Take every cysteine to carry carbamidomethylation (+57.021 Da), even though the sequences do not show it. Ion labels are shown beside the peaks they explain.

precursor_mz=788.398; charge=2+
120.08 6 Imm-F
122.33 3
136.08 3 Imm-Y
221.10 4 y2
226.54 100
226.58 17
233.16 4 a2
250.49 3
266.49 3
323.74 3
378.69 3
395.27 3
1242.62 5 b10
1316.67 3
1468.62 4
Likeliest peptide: LFAEYDRFISLMA, weak, 60%
Observed mass: 1574.781 Da

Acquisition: The material is from Fervidobacterium pennivorans DSM 9078. The sample: strain: DSM 9078; genome: CP003260. Digested with trypsin. For these measurements the instrument was Orbitrap Exploris 480.